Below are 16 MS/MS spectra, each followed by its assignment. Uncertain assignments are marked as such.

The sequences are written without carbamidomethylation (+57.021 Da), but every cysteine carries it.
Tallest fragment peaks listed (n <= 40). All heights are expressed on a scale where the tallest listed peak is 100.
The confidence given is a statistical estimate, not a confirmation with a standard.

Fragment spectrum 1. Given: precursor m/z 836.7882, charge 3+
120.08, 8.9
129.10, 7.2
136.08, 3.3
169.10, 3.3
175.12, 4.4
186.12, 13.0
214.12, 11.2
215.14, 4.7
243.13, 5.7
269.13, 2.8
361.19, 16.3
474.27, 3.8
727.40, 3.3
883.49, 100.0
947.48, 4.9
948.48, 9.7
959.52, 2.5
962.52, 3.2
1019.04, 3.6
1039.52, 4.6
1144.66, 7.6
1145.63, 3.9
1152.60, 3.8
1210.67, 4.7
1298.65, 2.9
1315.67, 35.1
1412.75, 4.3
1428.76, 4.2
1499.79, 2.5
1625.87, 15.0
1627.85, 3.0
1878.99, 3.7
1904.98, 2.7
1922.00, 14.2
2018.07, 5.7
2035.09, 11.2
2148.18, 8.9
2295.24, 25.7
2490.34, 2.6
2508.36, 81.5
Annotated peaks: y1 +R = 175.12 | y8 = 883.49 | y11 +VLD = 1210.67 | y18 = 1922.00 | y19 +I = 2035.09 | y20 +I = 2148.18 | y21 +F = 2295.24 | b2 +NV = 214.12 | b3 +F = 361.19 | b4 +I = 474.27 | b15 = 1625.87 | y18-NH3 = 1904.98 | y19-NH3 = 2018.07 | a2 = 186.12 | p = 2508.36 | internal PA = 169.10 | immonium F = 120.08
Peptide matches: {"NVFIIGATNRPDVLDPAVMRPGR": "90%"}
Elemental formula: C110H182N34O31S
Matched intensity: 72%
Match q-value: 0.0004
Order not shown by the fragments: N1-V2, G6-D12, V13-D15, P16-G22

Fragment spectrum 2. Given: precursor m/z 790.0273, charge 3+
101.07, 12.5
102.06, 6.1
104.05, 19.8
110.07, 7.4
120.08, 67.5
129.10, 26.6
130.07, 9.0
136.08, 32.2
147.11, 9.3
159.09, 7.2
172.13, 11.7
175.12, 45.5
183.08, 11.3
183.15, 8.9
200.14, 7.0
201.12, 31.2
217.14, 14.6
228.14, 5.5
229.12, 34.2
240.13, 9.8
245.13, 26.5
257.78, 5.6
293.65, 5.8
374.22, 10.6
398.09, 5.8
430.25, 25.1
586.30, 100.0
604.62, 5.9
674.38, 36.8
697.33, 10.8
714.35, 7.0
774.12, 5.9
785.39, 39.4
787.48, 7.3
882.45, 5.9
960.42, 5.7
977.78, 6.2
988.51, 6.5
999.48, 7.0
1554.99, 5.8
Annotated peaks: y1 +R = 175.12 | y3 +QA = 374.22 | y5 +PD = 586.30 | y5^2 = 293.65 | y6 +Q = 714.35 | y7 +A = 785.39 | y9 +DV = 999.48 | b2 +ML = 245.13 | y6-NH3 = 697.33 | a2 = 217.14 | immonium Q = 101.07 | immonium M = 104.05 | immonium F = 120.08
Peptide matches: {"MLMPMVDCIFMDVAQPDQAR": "90%"}
Elemental formula: C100H162N26O30S5
Matched intensity: 52%
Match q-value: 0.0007
Order not shown by the fragments: M1-L2, M3-M11, D12-V13, P16-D17, Q18-A19

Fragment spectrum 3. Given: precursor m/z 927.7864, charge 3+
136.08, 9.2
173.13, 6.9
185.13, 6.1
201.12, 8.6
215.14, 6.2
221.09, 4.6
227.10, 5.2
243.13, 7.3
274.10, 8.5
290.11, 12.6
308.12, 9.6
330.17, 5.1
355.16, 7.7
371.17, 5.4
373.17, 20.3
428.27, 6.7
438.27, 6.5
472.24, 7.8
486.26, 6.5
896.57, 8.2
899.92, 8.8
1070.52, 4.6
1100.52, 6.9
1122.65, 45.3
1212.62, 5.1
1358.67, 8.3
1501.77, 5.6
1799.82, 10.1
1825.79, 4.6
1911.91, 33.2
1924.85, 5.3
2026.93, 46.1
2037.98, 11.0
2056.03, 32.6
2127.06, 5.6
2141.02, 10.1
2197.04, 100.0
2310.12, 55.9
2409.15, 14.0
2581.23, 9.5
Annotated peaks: y3 +RPR = 428.27 | y16^2 = 899.92 | y17 +L = 1911.91 | y18 +D = 2026.93 | y19^2 +I = 1070.52 | y20 +G = 2197.04 | y21 +I = 2310.12 | y24 +GDV = 2581.23 | b2 +VT = 201.12 | b4 +GD = 373.17 | b5 +V = 472.24 | b4-H2O = 355.16 | a2 = 173.13 | internal TGD = 274.10 | immonium Y = 136.08
Peptide matches: {"VTGDVIGIDLGTTYSCVAVMEGDRPR": "90%"}
Elemental formula: C117H193N33O41S2
Matched intensity: 57%
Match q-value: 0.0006
Order not shown by the fragments: V1-T2, G3-D4, G11-D23, R24-R26

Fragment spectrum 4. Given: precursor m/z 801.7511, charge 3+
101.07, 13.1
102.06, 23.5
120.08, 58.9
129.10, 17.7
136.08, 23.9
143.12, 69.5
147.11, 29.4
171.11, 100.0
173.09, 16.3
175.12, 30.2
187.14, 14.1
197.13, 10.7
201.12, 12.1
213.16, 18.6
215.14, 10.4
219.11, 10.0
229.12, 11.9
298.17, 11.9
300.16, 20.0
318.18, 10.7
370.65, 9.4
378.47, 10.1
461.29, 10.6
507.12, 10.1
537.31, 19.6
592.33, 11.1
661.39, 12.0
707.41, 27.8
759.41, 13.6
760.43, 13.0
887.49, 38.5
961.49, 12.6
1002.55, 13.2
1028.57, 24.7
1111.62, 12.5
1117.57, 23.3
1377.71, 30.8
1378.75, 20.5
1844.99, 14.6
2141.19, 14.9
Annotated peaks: y1 +R = 175.12 | y4 +GTK = 461.29 | y7 +DAI = 760.43 | y9 +EI = 1002.55 | y10 +D = 1117.57 | y16^2 = 887.49 | b2 +VA = 171.11 | b3 +E = 300.16 | a2 = 143.12 | internal SI = 201.12 | internal IV = 213.16 | internal ID = 229.12 | immonium E = 102.06 | immonium F = 120.08
Peptide matches: {"VAEENSPSIVFIDEIDAIGTKR": "90%"}
Elemental formula: C105H171N27O37
Matched intensity: 52%
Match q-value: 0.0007
Order not shown by the fragments: V1-A2, E4-S6, P7-I12, E14-I15, D16-I18, G19-K21

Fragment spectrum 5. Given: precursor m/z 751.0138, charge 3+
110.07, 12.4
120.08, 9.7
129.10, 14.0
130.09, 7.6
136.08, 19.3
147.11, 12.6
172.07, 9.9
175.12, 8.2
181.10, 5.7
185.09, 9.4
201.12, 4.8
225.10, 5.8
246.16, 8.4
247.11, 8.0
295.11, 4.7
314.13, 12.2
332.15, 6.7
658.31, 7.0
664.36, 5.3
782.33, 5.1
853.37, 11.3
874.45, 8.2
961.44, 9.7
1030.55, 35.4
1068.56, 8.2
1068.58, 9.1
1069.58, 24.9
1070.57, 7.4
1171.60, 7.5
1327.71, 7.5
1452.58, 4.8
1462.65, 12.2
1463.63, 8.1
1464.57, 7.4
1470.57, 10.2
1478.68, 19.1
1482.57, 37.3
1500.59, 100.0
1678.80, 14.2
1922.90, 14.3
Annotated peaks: y1 +K = 147.11 | y12^2 = 658.31 | y13 +Y = 1478.68 | y15 +SI = 1678.80 | y18^2 +GGE = 961.44 | b2 +GN = 172.07 | y1-H2O = 129.10 | y1-NH3 = 130.09 | immonium F = 120.08 | immonium Y = 136.08
Peptide matches: {"GNGTGGESIYGTTFRDESFAGK": "90%"}
Elemental formula: C96H143N27O36
Matched intensity: 23%
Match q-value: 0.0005
Order not shown by the fragments: G1-N2, G3-T4, G5-E7, S8-I9, G11-G21

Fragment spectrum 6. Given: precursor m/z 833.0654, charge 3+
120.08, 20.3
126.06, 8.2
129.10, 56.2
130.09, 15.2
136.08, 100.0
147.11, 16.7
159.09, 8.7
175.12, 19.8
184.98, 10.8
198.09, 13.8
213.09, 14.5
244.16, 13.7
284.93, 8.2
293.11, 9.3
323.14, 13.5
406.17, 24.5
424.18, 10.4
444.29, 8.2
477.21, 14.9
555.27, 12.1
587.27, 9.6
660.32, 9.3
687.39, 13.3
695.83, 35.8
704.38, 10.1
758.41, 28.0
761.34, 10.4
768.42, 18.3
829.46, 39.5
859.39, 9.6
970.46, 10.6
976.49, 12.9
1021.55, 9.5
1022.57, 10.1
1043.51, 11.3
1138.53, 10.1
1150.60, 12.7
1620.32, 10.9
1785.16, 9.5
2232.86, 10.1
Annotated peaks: y1 +R = 175.12 | y4 +VVA = 444.29 | y6 +QD = 687.39 | y7 +A = 758.41 | y8 +A = 829.46 | y9 +M(+15.99) = 976.49 | b12^2 = 660.32 | b13^2 +A = 695.83 | b14^2 +M = 761.34 | b9-H2O = 970.46 | immonium Y = 136.08
Peptide matches: {"VKADRDESSPYAAMM(+15.99)AAQDVVAR": "90%"}
Elemental formula: C103H169N31O37S2
Matched intensity: 42%
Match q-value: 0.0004
Order not shown by the fragments: V1-A12, Q18-D19, V20-A22

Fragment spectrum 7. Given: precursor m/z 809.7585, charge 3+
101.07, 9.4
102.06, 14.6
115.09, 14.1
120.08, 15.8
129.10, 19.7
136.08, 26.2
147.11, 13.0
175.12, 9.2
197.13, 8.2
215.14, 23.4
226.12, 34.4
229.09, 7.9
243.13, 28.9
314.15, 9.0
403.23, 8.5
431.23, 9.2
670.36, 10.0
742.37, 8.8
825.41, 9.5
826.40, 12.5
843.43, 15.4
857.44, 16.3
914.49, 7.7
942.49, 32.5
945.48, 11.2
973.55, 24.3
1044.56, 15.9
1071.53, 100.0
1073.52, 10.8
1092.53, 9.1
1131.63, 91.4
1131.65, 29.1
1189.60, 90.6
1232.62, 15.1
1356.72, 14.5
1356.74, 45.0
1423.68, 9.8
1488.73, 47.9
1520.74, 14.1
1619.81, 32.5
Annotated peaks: y1 +K = 147.11 | y9 = 973.55 | y11 +SA = 1131.63 | y13 +PQ = 1356.74 | b6 = 742.37 | b7 +T = 843.43 | b8 +V = 942.49 | b9 +E = 1071.53 | y1-H2O = 129.10 | y13-NH3^2 = 670.36 | b7-H2O = 825.41 | b7-NH3 = 826.40 | a8 = 914.49 | immonium Q = 101.07 | immonium E = 102.06
Peptide matches: {"VDERLETVEPQSADAETALLLK": "90%"}
Elemental formula: C104H175N27O39
Matched intensity: 45%
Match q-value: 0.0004
Order not shown by the fragments: V1-E6, P10-Q11, S12-A13, D14-L21

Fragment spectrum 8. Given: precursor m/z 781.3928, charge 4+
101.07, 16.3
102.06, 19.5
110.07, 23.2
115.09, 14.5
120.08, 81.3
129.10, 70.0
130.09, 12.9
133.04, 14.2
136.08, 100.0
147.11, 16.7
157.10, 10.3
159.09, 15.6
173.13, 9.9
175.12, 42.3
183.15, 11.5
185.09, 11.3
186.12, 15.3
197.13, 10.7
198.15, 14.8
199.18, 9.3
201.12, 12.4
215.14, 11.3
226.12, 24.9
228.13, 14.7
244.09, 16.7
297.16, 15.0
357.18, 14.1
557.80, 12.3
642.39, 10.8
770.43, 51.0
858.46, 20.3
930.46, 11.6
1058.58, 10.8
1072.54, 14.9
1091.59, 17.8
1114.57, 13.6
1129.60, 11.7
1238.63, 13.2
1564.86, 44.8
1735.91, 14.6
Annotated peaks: y1 +R = 175.12 | y6 = 770.43 | y13 = 1564.86 | y15 +GN = 1735.91 | internal LT-H2O = 197.13 | internal LT = 215.14 | internal PQ = 226.12 | internal NI = 228.13 | internal NE = 244.09 | internal PQA = 297.16 | internal NEL = 357.18 | immonium Q = 101.07 | immonium E = 102.06 | immonium H = 110.07 | immonium F = 120.08 | immonium C(cam) = 133.04 | immonium Y = 136.08
Peptide matches: {"FSFNELVYCNIGNPQALEQKPLTFHR": "60%"}

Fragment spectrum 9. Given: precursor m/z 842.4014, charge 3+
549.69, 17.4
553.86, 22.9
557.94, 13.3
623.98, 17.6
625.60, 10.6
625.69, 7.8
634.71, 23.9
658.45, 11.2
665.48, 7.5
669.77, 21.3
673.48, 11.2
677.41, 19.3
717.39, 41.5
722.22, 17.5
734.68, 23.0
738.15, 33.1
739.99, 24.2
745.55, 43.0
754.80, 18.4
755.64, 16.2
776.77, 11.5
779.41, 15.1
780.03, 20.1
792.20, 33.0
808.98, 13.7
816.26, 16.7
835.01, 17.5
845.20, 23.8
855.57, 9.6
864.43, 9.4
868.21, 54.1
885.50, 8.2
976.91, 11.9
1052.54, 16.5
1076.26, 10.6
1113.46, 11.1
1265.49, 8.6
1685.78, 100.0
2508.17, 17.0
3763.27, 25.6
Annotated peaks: y7 = 717.39 | y10 +PTH = 1052.54
Peptide matches: {"(-17.03)-QQQQQQHQGPQSSPTHPSSSAIR": "60%"}

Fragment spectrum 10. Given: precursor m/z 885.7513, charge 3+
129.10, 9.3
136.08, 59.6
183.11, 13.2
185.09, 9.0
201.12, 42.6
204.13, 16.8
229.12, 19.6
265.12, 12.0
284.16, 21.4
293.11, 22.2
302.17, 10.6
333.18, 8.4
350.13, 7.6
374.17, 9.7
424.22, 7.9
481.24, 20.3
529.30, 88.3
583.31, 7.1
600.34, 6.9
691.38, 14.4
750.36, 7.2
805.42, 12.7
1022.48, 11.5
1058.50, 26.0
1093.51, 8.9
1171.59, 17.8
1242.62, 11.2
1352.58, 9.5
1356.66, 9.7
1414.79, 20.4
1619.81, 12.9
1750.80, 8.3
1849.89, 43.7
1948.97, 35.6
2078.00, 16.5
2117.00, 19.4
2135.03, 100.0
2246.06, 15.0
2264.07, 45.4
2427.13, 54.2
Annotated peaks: y2 +GK = 204.13 | y4 +GY = 424.22 | y5 +G = 481.24 | y7 +PL = 691.38 | y8 +N = 805.42 | y15 = 1619.81 | y17 +TE = 1849.89 | y18 +V = 1948.97 | y19 +E = 2078.00 | y20 +G = 2135.03 | y21 +E = 2264.07 | y22 +Y = 2427.13 | b2 +EV = 229.12 | y1-H2O = 129.10 | y20-H2O = 2117.00 | y21-H2O = 2246.06 | b3-H2O = 374.17 | a2 = 201.12 | internal YE-CO = 265.12 | internal YE = 293.11 | internal YEG = 350.13 | immonium Y = 136.08
Peptide matches: {"EVYEGEVTELRAEETDNPLGGYGK": "99%"}
Elemental formula: C114H175N29O44
Matched intensity: 67%
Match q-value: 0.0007
Order not shown by the fragments: E1-V2, T8-E9, L10-D16, P18-L19, G21-Y22, G23-K24

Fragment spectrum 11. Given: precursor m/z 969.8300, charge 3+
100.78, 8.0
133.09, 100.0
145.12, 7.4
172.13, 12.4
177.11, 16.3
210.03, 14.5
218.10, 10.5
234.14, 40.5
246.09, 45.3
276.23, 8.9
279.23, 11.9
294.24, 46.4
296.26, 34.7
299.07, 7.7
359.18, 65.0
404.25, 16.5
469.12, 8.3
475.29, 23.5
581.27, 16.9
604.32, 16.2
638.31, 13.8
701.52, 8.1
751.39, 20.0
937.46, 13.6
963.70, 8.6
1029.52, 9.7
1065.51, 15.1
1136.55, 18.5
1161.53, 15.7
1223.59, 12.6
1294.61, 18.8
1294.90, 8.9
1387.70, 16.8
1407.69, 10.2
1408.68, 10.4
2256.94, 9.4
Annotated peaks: y2 +SK = 234.14 | y4 +GI = 404.25 | y5 +A = 475.29 | y6 +E = 604.32 | y7 +F = 751.39 | y9 +GE = 937.46 | y10 +Q = 1065.51 | y11 +A = 1136.55 | y12 +S = 1223.59 | y13 +A = 1294.61 | y14 +I = 1407.69 | b2 +NM = 246.09 | b3 +I = 359.18 | b12 = 1161.53 | b14 +IL = 1387.70 | a2 = 218.10
Peptide matches: {"NMITGTSQADAAILIIASAQGEFEAGISK": "99%"}
Elemental formula: C125H207N33O44S
Matched intensity: 50%
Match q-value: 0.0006
Order not shown by the fragments: N1-M2, T4-A12, G21-E22, G26-I27, S28-K29

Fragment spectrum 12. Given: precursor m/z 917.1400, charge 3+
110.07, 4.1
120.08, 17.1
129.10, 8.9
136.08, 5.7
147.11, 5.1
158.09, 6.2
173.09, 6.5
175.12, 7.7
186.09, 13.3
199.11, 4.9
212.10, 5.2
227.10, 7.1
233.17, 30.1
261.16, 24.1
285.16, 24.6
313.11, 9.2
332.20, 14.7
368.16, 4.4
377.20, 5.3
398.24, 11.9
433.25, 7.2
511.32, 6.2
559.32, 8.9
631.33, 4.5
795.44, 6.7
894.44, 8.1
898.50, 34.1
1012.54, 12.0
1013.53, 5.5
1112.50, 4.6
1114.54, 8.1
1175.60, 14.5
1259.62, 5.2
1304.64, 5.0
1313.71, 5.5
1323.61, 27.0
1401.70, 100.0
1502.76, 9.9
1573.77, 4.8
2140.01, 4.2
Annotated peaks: y1 +K = 147.11 | y3 +TE = 377.20 | y8 = 894.44 | y12 = 1323.61 | y19 = 2140.01 | b2 +NA = 186.09 | b3 +V = 285.16 | b4 +L = 398.24 | b5 +L = 511.32 | b12 = 1313.71 | y1-H2O = 129.10 | y12-CH4SO = 1259.62 | b19-H2O^2 = 1013.53 | a2 = 158.09 | immonium F = 120.08
Peptide matches: {"NAVLLVFANKQDLPNAM(+15.99)STTEVTEK": "90%"}
Elemental formula: C119H197N31O41S
Matched intensity: 31%
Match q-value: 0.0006
Order not shown by the fragments: N1-A2, F7-D12, P14-M17, S18-V22, T23-E24

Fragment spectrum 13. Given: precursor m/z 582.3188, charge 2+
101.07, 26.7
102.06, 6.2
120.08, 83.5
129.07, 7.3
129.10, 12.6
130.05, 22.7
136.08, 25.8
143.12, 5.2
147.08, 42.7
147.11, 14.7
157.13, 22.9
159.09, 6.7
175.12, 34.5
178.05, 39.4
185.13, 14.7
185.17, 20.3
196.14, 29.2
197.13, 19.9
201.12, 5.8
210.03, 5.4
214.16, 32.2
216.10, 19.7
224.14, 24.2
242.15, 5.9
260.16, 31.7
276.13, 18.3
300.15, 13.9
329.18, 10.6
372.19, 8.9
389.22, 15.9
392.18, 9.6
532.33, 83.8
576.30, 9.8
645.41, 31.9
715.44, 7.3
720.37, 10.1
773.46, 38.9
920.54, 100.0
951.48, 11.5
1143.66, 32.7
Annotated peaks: y1 +Q = 147.08 | y2 +L = 260.16 | b2 +AL = 185.13 | b3 +D = 300.15 | b5 +YL = 576.30 | y1-H2O = 129.07 | y1-NH3 = 130.05 | y2-H2O = 242.15 | a2 = 157.13 | immonium Q = 101.07 | immonium Y = 136.08
Peptide matches: {"ALDYLLSQLQ": "85%"}
Elemental formula: C53H86N12O17
Matched intensity: 23%
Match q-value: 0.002
Order not shown by the fragments: A1-L2, Y4-L5, L6-Q8

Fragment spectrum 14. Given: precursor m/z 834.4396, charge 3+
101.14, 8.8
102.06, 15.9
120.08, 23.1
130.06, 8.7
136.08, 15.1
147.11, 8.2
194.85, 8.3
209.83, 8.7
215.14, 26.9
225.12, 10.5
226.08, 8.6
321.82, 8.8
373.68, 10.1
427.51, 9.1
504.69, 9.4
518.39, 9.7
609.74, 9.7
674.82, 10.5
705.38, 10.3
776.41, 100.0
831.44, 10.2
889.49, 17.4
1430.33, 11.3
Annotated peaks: y1 +K = 147.11 | y6 = 705.38 | y7 +A = 776.41 | y8 +I = 889.49 | b2-H2O = 225.12 | a1 = 102.06 | a2 = 215.14
Peptide matches: {"ELTLATGNILDNDELIATLENTK": "60%"}

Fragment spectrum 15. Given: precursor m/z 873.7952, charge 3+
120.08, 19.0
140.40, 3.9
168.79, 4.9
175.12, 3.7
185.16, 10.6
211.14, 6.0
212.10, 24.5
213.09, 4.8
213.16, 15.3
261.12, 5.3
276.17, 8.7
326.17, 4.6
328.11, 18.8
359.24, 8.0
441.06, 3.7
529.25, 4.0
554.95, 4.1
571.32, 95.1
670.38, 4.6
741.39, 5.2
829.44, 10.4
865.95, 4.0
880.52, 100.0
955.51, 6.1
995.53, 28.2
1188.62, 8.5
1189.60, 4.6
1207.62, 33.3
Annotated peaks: y1 +R = 175.12 | y3 +IA = 359.24 | y5 +PD = 571.32 | y6 +V = 670.38 | y8 +PL = 880.52 | y11 +PDD = 1207.62 | b2 +VL = 213.16 | y11-H2O = 1189.60 | b7-H2O = 741.39 | a2 = 185.16 | internal PL = 211.14 | internal PN = 212.10 | internal DP = 213.09 | internal DPL = 326.17 | internal PDD = 328.11
Peptide matches: {"VLLSVCSLLTDPNPDDPLVPDIAR": "90%"}
Elemental formula: C115H191N29O38S
Matched intensity: 75%
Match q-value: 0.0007
Order not shown by the fragments: V1-L2, L3-N13, P14-D16, P17-L18, P20-D21, I22-A23

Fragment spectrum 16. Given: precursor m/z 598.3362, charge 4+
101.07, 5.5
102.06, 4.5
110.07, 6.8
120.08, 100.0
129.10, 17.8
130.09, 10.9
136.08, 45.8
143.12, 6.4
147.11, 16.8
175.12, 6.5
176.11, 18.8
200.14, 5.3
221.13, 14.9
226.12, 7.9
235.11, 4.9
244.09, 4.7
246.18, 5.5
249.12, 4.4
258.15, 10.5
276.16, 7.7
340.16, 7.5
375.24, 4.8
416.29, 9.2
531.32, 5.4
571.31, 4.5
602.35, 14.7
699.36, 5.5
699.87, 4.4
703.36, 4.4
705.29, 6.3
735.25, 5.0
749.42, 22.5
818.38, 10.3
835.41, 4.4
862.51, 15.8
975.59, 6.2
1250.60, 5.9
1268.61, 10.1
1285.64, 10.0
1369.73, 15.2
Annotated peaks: y1 +K = 147.11 | y2 +V = 246.18 | y4 +GL = 416.29 | y5 +D = 531.32 | y6 +A = 602.35 | y7 +F = 749.42 | y8 +L = 862.51 | y9 +L = 975.59 | b8 = 835.41 | y1-H2O = 129.10 | y1-NH3 = 130.09 | b7-NH3 = 705.29 | b8-NH3 = 818.38 | b12-NH3 = 1285.64 | b13-NH3^2 = 699.87 | a1 = 101.07 | internal PQ = 226.12 | internal ADG = 244.09 | internal PQN = 340.16 | immonium H = 110.07 | immonium F = 120.08
Peptide matches: {"QGVAHNDLKPQNILLFADGLVK": "90%"}
Elemental formula: C108H176N30O31
Matched intensity: 61%
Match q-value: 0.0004
Order not shown by the fragments: Q1-L8, K9-I13, G19-L20

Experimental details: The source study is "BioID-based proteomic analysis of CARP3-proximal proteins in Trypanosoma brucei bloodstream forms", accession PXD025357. The sample analysed here came from Trypanosoma brucei. Protease for the digest: trypsin. Data acquired on Q Exactive. Processing: isotope clusters collapsed and converted to charge 1; other peaks left as measured.